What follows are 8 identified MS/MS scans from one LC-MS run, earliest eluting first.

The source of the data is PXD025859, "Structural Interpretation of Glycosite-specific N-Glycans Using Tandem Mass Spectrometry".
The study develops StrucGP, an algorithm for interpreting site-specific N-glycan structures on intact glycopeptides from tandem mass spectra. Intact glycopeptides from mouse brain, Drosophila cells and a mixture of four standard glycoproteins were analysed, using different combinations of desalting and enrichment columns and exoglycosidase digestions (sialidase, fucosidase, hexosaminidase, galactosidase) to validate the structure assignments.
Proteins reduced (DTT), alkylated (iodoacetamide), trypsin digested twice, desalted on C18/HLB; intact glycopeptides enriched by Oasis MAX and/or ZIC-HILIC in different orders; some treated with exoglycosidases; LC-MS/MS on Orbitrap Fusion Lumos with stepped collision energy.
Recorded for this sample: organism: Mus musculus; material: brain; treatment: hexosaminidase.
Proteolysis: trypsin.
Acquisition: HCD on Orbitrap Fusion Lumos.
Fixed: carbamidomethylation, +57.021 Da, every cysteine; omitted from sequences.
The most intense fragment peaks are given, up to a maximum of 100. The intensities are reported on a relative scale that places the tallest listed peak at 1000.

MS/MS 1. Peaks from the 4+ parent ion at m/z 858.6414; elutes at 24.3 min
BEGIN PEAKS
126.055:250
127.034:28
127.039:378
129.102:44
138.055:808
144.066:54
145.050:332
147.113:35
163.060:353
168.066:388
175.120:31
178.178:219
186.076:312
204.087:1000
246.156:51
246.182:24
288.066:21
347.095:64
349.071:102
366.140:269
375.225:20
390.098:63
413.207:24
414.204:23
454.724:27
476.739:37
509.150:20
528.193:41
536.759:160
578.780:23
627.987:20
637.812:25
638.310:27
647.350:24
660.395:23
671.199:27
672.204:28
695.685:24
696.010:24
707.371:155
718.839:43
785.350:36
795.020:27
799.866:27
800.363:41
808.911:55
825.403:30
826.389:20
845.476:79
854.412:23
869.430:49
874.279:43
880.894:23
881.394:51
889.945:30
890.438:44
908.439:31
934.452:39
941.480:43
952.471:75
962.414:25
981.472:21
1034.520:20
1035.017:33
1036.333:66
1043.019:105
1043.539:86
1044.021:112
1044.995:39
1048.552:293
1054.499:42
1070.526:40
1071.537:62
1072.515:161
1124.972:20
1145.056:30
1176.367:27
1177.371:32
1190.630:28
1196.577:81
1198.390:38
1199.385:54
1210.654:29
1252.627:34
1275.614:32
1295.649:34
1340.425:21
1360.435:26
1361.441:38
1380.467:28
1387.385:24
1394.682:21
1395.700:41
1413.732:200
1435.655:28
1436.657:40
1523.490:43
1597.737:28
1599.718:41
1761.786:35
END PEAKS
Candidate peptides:
1) KNASSVVPSSVHNSANQR with an N-glycan of about 1550 Da, composition not settled (prob. 90%)
Fragment assignments:
HexNAc fragment 138.055
HexNAc fragment 144.066
HexNAc-2H2O 168.066
y1 175.120
HexNAc-H2O 186.076
HexNAc 204.087
HexHexNAc 366.140
y8-NH3 2+ 454.724
Hex2HexNAc 528.193
Y0 3+ 627.987
Y1 3+ 695.685
y7 826.389
b17 2+ 854.412
y8-NH3 908.439
Y0 2+ 941.480
Y1 2+ 1043.019
y11 1196.577
y12 1295.649
b14 1394.682

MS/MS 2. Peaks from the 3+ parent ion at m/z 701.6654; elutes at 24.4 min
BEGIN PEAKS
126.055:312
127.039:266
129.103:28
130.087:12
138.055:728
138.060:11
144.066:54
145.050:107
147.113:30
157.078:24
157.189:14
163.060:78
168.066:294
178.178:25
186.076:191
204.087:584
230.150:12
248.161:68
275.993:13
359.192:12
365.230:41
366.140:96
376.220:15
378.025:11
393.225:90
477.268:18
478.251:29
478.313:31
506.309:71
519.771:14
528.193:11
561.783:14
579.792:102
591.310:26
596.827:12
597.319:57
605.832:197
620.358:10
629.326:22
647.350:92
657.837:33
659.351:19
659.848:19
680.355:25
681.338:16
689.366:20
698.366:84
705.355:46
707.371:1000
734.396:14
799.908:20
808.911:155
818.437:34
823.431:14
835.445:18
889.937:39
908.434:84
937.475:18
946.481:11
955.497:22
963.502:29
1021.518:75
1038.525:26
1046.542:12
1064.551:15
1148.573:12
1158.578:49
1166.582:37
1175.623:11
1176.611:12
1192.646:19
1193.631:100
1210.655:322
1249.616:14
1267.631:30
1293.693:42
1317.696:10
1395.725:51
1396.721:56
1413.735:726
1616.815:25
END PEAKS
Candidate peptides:
1) VGVHIN(+892.32)NTQTK (prob. 90%)
Mods: an N-glycan of composition HexNAc2Hex3 on N6
Bond coverage: 8 of 10
Protein match: Contactin-associated protein-like 2 (Cntnap2, Q9CPW0)
Organism: Mus musculus
Fragment assignments:
a2 129.103
y1-NH3 130.087
HexNAc fragment 138.055
HexNAc fragment 144.066
y1 147.113
HexNAc-2H2O 168.066
HexNAc-H2O 186.076
HexNAc 204.087
y2-H2O 230.150
y2 248.161
y3-NH3 359.192
a4 365.230
HexHexNAc 366.140
y3 376.220
b4 393.225
y4 477.268
y8 2+ 478.251
a5 478.313
b5 506.309
Hex2HexNAc 528.193
y5 591.310
Y0 2+ 605.832
b6 620.358
y6 705.355
Y1 2+ 707.371
b7 734.396
Y2 2+ 808.911
y7 818.437
b8 835.445
Y3 2+ 889.937
b9-NH3 946.481
y8 955.497
b9 963.502
b10-H2O 1046.542
b10 1064.551
Y0 1210.655
Y1 1413.735
Y2 1616.815

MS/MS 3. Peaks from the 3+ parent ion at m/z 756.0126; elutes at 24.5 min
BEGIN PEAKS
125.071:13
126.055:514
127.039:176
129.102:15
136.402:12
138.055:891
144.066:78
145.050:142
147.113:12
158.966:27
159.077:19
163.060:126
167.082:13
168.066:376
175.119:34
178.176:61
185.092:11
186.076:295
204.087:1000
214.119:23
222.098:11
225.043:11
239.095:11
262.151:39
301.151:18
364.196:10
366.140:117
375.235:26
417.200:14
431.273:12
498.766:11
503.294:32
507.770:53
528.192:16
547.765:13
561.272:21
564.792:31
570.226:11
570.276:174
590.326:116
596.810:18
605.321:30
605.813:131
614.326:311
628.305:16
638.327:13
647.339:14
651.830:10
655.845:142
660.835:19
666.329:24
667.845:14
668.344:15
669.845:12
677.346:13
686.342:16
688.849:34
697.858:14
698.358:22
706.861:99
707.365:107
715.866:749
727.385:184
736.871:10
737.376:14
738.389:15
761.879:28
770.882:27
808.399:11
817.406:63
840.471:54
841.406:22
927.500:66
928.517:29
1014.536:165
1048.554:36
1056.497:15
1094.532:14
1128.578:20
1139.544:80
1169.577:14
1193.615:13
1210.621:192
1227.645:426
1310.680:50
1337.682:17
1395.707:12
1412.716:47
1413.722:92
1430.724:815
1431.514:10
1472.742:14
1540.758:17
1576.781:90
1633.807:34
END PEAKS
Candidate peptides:
1) VN(+1038.38)SSLHSQISR (prob. 90%)
Mods: an N-glycan of composition HexNAc2Hex3Fuc1 on N2
Bond coverage: 10 of 10
Protein match: Laminin subunit gamma-1 (Lamc1, P02468)
Organism: Mus musculus
Fragment assignments:
HexNAc fragment 138.055
HexNAc fragment 144.066
HexNAc-2H2O 168.066
y1 175.119
HexNAc-H2O 186.076
HexNAc 204.087
b2 214.119
y2 262.151
b3 301.151
y6 2+ 364.196
HexHexNAc 366.140
y3 375.235
y9-H2O 2+ 498.766
y4 503.294
y9 2+ 507.770
Hex2HexNAc 528.192
y10 2+ 564.792
y5 590.326
Y0 2+ 614.326
b6 638.327
Y1 2+ 715.866
y6 727.385
Y2 2+ 817.406
y7 840.471
y8 927.500
y9 1014.536
y10 1128.578
Y0 1227.645
Y1 1430.724
Y1+Fuc 1576.781
Y2 1633.807

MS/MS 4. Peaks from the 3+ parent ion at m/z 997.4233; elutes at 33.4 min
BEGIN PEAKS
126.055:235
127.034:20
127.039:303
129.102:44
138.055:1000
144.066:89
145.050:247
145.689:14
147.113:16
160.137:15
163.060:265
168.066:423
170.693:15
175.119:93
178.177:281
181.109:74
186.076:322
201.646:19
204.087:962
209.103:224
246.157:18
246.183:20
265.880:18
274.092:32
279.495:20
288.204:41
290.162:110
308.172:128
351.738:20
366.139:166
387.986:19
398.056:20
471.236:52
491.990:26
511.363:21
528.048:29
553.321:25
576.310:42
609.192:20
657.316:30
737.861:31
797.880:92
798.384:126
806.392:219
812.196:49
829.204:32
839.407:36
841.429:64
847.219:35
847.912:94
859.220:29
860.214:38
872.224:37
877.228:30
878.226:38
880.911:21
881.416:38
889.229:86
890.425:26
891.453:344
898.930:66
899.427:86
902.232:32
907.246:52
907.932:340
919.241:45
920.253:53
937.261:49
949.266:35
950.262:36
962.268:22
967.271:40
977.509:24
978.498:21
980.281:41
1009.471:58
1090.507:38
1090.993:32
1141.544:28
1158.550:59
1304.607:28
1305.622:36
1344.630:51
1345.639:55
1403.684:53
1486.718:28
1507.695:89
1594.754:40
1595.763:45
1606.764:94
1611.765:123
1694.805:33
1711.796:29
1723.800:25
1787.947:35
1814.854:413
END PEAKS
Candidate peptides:
1) HAVYWN(+1378.48)SSNQHLR (prob. 90%)
Mods: an N-glycan of composition HexNAc2Hex6 on N6
Bond coverage: 9 of 12
Fragment assignments:
HexNAc fragment 138.055
HexNAc fragment 144.066
HexNAc-2H2O 168.066
y1 175.119
a2 181.109
HexNAc-H2O 186.076
HexNAc 204.087
b2 209.103
y2 288.204
b3-H2O 290.162
b3 308.172
HexHexNAc 366.139
b4 471.236
y4 553.321
b5 657.316
y12 2+ 737.861
Y0 2+ 806.392
y7 841.429
Y1 2+ 907.932
Y2 2+ 1009.471
Y3 2+ 1090.507
y9 1141.544
y10 1304.607
y11 1403.684
Y1 1814.854

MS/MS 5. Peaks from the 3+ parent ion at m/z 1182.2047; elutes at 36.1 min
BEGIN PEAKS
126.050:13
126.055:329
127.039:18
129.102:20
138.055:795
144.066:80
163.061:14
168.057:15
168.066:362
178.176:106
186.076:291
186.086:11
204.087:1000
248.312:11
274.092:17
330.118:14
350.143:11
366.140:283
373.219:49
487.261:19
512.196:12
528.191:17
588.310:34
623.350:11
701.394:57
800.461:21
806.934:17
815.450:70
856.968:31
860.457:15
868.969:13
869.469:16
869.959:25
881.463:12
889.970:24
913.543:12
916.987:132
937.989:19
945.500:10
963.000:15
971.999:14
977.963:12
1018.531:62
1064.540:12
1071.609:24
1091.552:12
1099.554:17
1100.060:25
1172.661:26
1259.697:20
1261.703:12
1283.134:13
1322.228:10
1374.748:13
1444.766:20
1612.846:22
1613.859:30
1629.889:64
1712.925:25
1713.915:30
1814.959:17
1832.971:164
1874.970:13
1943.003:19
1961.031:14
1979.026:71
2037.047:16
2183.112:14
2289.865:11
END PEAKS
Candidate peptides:
1) GKANSTGTLVITNPTR carrying about 1915 Da of N-glycan of unsettled composition (prob. 90%)
Fragment assignments:
HexNAc fragment 138.055
HexNAc fragment 144.066
HexNAc-2H2O 168.066
HexNAc-H2O 186.076
int(AN) 186.086
HexNAc 204.087
HexHexNAc 366.140
y3 373.219
y4 487.261
HexHexNAcFuc 512.196
Hex2HexNAc 528.191
y5 588.310
y6 701.394
y7 800.461
Y0 2+ 815.450
y8 913.543
Y1 2+ 916.987
Y2 2+ 1018.531
y10 1071.609
Y2+Fuc 2+ 1091.552
Y3 2+ 1099.554
Y3 2+ 13C 1100.060
y11 1172.661
y12 1259.697
y14 1444.766
Y0 1629.889
Y1 1832.971
Y1+Fuc 1979.026

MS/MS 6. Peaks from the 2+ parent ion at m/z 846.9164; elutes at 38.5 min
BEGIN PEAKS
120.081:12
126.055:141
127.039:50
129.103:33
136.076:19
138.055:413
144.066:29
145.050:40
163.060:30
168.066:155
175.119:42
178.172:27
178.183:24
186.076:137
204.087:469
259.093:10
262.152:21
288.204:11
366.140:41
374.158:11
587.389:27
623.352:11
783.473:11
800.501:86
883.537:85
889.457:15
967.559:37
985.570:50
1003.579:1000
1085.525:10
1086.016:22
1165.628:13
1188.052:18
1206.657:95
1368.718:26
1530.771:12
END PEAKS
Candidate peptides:
1) N(+892.32)VTVVLR (prob. 90%)
Mods: an N-glycan of composition HexNAc2Hex3 on N1
Bond coverage: 3 of 6
Protein match: Lysosome-associated membrane glycoprotein 1 (Lamp1, P11438)
Organism: Mus musculus
Fragment assignments:
HexNAc fragment 138.055
HexNAc fragment 144.066
HexNAc-2H2O 168.066
y1 175.119
HexNAc-H2O 186.076
HexNAc 204.087
y2 288.204
HexHexNAc 366.140
y5 587.389
Y0 800.501
Y1 1003.579
Y2 1206.657
Y3 1368.718
Y4 1530.771

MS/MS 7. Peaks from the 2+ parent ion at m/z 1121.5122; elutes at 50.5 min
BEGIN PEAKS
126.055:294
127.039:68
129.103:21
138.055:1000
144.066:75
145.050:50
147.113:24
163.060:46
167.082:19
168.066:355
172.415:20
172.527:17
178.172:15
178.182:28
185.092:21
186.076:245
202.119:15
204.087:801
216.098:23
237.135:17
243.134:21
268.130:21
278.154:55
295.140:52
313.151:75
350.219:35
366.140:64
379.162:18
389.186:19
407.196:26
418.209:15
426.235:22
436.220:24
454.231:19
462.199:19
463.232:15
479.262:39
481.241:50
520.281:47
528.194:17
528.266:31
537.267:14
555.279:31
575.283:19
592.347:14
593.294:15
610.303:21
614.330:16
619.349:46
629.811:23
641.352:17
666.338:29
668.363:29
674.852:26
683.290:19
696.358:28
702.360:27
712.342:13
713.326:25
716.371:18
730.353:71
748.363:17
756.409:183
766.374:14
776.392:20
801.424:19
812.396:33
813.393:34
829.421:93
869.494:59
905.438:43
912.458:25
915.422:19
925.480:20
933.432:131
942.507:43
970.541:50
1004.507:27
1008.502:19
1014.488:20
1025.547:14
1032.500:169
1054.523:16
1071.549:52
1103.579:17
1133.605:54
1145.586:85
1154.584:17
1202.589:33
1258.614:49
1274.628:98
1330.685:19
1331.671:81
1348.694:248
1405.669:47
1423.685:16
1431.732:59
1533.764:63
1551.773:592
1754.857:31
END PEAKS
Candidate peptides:
1) TN(+892.32)YTLHVIEMK as its M+1 isotope (prob. 90%)
Mods: an N-glycan of composition HexNAc2Hex3 on N2
Bond coverage: 9 of 10
Fragment assignments:
y1-H2O 129.103
HexNAc fragment 138.055
HexNAc fragment 144.066
y1 147.113
HexNAc-2H2O 168.066
HexNAc-H2O 186.076
HexNAc 204.087
b2 216.098
int(HV) 237.135
int(IE) 243.134
y2 278.154
int(LHV) 350.219
HexHexNAc 366.140
b3 379.162
y3-H2O 389.186
y3 407.196
b4-H2O 462.199
int(HVIE) 479.262
y4 520.281
Hex2HexNAc 528.194
b5-H2O 575.283
b5 593.294
y5 619.349
Y0 2+ 674.852
a6 702.360
b6-H2O 712.342
b6-NH3 713.326
b6 730.353
y6 756.409
Y1 2+ 776.392
a7 801.424
b7-NH3 812.396
b7-NH3 13C 813.393
b7 829.421
y7 869.494
b8-NH3 925.480
b8 942.507
y8 970.541
b9-NH3 1054.523
b9 1071.549
y9 1133.605
b10 1202.589
Y0 1348.694
Y1 1551.773
Y2 1754.857

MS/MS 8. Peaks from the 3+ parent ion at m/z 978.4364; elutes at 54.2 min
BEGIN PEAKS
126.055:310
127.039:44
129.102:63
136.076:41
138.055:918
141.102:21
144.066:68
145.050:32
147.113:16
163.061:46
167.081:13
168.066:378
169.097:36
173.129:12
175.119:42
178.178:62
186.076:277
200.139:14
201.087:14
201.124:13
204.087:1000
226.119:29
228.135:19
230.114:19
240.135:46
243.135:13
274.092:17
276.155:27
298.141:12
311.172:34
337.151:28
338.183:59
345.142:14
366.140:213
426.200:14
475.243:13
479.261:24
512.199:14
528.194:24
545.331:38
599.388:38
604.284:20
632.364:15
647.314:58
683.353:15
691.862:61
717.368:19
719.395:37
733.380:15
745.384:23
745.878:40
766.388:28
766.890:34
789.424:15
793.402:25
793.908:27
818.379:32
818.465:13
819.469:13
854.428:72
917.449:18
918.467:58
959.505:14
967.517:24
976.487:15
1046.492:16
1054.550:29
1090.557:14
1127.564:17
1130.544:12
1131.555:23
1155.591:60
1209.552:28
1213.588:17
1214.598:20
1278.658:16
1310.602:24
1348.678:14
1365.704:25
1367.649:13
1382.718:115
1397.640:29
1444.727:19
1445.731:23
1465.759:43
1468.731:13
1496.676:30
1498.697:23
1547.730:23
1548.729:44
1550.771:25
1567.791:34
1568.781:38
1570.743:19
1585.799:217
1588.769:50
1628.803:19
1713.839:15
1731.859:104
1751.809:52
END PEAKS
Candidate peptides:
1) NITSIHIENWR carrying about 1550 Da of N-glycan of unsettled composition, taking the precursor as the M+1 isotope peak (prob. 90%)
Fragment assignments:
HexNAc fragment 138.055
HexNAc fragment 144.066
HexNAc-2H2O 168.066
int(SI-CO) 173.129
y1 175.119
HexNAc-H2O 186.076
a2 200.139
int(SI) 201.124
HexNAc 204.087
b2 228.135
int(IE) 243.135
b3-H2O 311.172
int(SIH) 338.183
HexHexNAc 366.140
y3 475.243
HexHexNAcFuc 512.199
Hex2HexNAc 528.194
y4 604.284
Y0 2+ 691.862
y5 717.368
Y1 2+ 793.402
Y1 2+ 13C 793.908
y6 854.428
y7 967.517
y8 1054.550
y9 1155.591
Y0 1382.718
Y1 1585.799
Y1+Fuc 1731.859